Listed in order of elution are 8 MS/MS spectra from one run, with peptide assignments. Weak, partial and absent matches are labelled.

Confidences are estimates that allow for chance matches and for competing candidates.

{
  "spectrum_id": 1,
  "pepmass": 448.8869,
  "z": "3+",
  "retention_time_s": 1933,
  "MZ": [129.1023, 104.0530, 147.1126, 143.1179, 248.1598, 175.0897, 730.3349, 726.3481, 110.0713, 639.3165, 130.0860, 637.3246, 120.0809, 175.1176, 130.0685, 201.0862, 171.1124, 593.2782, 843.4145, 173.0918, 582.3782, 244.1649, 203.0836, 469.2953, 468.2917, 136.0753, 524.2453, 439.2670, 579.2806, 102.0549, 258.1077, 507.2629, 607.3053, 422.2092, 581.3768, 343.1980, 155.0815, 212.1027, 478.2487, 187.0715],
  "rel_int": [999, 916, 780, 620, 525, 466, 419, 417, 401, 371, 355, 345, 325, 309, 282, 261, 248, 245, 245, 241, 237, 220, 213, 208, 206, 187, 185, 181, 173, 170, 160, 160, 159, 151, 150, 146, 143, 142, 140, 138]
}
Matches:
#1 MAEGIIHDTETK: very strong, 99%
Precursor mass error: -0.2 ppm | Bond coverage: 9 of 11 | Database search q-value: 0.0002 | Protein: Stress-70 protein, mitochondrial (HSPA9, Q3ZCH0)
Ions assigned: 147.11 (y1), 248.16 (y2), 478.25 (y4), 593.28 (y5), 730.33 (y6), 843.41 (y7), 422.21 (y7(2+)), 507.26 (y9(2+)), 607.31 (y11(2+)), 203.08 (b2), 129.10 (y1-18), 130.09 (y1-17), 175.09 (a2), 143.12 (int GI-28), 171.11 (int GI), 173.09 (int AE-28), 187.07 (int EG), 201.09 (int AE), 258.11 (int AEG), 102.05 (imm. E), 104.05 (imm. M), 110.07 (imm. H)

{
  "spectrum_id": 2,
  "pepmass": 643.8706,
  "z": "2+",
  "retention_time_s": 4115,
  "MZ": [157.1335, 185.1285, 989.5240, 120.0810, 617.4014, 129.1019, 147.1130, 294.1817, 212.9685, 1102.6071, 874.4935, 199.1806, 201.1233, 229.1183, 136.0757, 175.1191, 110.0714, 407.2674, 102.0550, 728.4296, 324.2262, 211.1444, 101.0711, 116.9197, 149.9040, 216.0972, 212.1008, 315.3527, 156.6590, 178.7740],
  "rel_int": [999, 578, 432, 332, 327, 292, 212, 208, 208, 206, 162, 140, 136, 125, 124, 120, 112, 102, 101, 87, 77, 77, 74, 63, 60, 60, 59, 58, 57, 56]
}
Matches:
#1 AIIDEQPLIFK: very strong, 99%
Precursor mass error: -1.2 ppm | Bond coverage: 7 of 10 | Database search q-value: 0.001 | Protein: LIM and senescent cell antigen-like-containing domain protein 1 (LIMS1, F6QGZ0)
Ions assigned: 147.11 (y1), 294.18 (y2), 407.27 (y3), 617.40 (y5), 874.49 (y7), 989.52 (y8), 1102.61 (y9), 185.13 (b2), 129.10 (y1-18), 728.43 (y6-17), 157.13 (a2), 201.12 (int ID-28), 211.14 (int PL), 229.12 (int ID), 324.23 (int PLI), 101.07 (imm. Q), 102.06 (imm. E), 120.08 (imm. F)

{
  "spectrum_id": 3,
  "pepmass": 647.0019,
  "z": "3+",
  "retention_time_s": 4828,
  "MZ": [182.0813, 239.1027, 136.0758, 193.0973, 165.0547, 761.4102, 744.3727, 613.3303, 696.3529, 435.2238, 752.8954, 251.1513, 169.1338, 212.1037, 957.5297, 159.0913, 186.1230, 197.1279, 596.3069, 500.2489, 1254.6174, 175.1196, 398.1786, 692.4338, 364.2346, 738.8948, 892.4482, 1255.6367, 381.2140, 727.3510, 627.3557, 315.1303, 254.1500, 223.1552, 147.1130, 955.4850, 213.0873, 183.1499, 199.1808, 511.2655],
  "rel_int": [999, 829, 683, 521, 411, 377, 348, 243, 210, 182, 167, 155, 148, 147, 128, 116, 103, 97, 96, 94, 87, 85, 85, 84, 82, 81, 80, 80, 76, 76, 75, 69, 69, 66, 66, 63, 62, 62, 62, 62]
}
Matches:
#1 GKENALMPNWLHLPVGY: very strong, 99%
Precursor mass error: +0.9 ppm | Bond coverage: 10 of 16 | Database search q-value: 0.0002
Ions assigned: 182.08 (y1), 239.10 (y2), 435.22 (y4), 186.12 (b2), 500.25 (b5), 613.33 (b6), 744.37 (b7), 955.49 (b9), 1254.62 (b11), 696.35 (b12(2+)), 752.90 (b13(2+)), 596.31 (b6-17), 727.35 (b7-17), 169.13 (int PV-28), 197.13 (int PV), 212.10 (int PN), 223.16 (int LH-28), 251.15 (int LH), 254.15 (int PVG), 315.13 (int ENA), 364.23 (int LHL), 511.27 (int PNWL), 761.41 (int PNWLHL), 136.08 (imm. Y), 159.09 (imm. W)

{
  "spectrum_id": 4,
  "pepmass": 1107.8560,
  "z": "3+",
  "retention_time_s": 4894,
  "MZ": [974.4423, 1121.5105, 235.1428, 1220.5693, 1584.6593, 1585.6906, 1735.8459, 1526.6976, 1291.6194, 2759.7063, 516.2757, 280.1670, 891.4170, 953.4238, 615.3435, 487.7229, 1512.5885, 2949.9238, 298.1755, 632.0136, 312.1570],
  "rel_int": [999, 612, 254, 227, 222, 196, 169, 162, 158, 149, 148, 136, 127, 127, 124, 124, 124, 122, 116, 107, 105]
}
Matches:
#1 YVGGSN(deam)DKGLGM(ox)GMTVPISFAVFPSDDGDLQK with an M+2 precursor: weak, 40%
#2 YVGGSNDKGLGM(ox)GMTVPISFAVFPSDDGDLQK with an M+3 precursor: very weak, 10%
#3 YVGGSNDKGLGMGM(ox)TVPISFAVFPSDDGDLQK with an M+3 precursor: very weak, 10%
Ions assigned under the best match: 974.44 (y9), 487.72 (y9(2+)), 1121.51 (y10), 1220.57 (y11), 1291.62 (y12), 1735.85 (y16), 235.14 (a2), 280.17 (int TVP-18), 298.18 (int TVP)

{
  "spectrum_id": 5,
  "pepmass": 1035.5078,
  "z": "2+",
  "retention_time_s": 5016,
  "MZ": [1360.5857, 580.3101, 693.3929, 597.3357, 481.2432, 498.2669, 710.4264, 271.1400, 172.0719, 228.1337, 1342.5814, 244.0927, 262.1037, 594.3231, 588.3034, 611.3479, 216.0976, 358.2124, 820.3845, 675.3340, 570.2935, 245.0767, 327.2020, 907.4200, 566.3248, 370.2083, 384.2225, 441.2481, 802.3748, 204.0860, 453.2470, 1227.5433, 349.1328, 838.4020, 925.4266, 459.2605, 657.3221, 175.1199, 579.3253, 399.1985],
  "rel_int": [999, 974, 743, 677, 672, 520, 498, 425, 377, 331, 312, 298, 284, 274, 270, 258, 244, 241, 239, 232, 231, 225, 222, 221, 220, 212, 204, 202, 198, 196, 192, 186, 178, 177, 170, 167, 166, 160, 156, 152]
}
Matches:
#1 GNVQVVIPFLTESYSSSQD: strong, 90%
Precursor mass error: +2.8 ppm | Bond coverage: 8 of 18 | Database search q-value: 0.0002
Ions assigned: 262.10 (y2), 349.13 (y3), 1360.59 (y12), 172.07 (b2), 271.14 (b3), 399.20 (b4), 498.27 (b5), 597.34 (b6), 710.43 (b7), 244.09 (y2-18), 245.08 (y2-17), 1342.58 (y12-18), 481.24 (b5-17), 579.33 (b6-18), 580.31 (b6-17), 693.39 (b7-17), 216.10 (int SQ), 228.13 (int VQ), 327.20 (int VQV), 358.21 (int IPF), 441.25 (int NVQV), 459.26 (int PFLT), 588.30 (int PFLTE), 675.33 (int PFLTES)

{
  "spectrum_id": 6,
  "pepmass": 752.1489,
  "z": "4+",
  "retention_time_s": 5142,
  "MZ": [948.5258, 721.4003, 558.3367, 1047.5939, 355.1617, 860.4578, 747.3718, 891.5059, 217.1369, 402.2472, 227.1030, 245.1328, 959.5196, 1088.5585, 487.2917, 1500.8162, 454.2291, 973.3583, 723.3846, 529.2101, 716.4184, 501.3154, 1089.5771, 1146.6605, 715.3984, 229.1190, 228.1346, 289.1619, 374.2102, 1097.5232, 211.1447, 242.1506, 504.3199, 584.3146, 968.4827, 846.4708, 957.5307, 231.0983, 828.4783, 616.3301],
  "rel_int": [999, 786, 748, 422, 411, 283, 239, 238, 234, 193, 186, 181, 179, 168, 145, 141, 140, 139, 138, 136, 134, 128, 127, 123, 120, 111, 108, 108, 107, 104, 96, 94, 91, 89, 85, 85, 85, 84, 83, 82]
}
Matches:
#1 LMEPIYLVEIQC(pam)PEQVVGGIYGVLNR with an M+2 precursor: very strong, 98%
Bond coverage: 16 of 25 | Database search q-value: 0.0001 | Protein: Elongation factor 2 (EEF2, Q3SYU2)
Ions assigned: 289.16 (y2), 402.25 (y3), 501.32 (y4), 558.34 (y5), 721.40 (y6), 891.51 (y8), 948.53 (y9), 1047.59 (y10), 1146.66 (y11), 1500.82 (y14), 245.13 (b2), 584.31 (b5), 747.37 (b6), 860.46 (b7), 959.52 (b8), 1088.56 (b9), 217.14 (a2), 211.14 (int PI), 227.10 (int EP), 228.13 (int QV), 229.12 (int VE), 242.15 (int IQ), 355.16 (int PEQ), 374.21 (int PIY), 454.23 (int PEQV), 487.29 (int PIYL), 529.21 (int QC(pam)PE), 715.40 (int PIYLVE)

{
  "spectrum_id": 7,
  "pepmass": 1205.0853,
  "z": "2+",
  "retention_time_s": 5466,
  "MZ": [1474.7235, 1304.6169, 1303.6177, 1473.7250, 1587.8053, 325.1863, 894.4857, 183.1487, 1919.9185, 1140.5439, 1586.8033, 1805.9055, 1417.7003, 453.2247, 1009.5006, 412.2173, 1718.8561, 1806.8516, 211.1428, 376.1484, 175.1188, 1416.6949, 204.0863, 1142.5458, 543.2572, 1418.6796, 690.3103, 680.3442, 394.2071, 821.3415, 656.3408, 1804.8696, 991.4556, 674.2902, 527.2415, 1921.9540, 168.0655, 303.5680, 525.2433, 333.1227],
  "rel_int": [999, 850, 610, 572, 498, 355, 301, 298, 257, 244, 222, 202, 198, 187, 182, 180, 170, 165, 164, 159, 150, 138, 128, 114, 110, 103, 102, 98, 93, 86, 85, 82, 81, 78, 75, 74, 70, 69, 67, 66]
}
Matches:
#1 YDPINSMLGIYMDTLNIFMR with an M+2 precursor: very strong, 99%
Bond coverage: 13 of 19 | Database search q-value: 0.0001 | Protein: Growth hormone inducible transmembrane protein (GHITM, Q3SZK3)
Ions assigned: 175.12 (y1), 453.22 (y3), 680.34 (y5), 894.49 (y7), 1009.50 (y8), 1140.54 (y9), 1303.62 (y10), 1416.69 (y11), 1473.73 (y12), 1586.80 (y13), 1804.87 (y15), 376.15 (b3), 690.31 (b6), 821.34 (b7), 991.46 (b9), 325.19 (int PIN), 333.12 (int NSM), 412.22 (int PINS), 543.26 (int PINSM), 656.34 (int PINSML), 1304.62 (y10 iso1), 1417.70 (y11 iso1), 1474.72 (y12 iso1), 1587.81 (y13 iso1)

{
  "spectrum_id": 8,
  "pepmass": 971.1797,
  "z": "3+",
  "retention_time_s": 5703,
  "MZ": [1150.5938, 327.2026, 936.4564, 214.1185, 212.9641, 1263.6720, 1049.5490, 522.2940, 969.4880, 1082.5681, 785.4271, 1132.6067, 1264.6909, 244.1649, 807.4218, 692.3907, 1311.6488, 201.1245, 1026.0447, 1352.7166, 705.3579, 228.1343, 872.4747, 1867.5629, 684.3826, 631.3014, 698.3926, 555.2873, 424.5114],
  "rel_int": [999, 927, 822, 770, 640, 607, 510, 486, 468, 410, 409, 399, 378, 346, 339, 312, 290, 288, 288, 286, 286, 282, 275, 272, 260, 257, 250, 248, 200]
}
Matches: not identified

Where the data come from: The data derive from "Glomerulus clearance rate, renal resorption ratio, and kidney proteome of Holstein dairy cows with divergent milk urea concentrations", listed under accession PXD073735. Taxon: Bos taurus. Kidney cortex and medulla powder was lysed, separated by SDS-PAGE, and each lane cut into 10 slices for in-gel trypsin digestion. Peptides were run on EASY-nLC 1200 C18 nanoLC with a Q Exactive HF Orbitrap; slice data merged per animal. The protease used was trypsin. MS instrument: Q Exactive HF.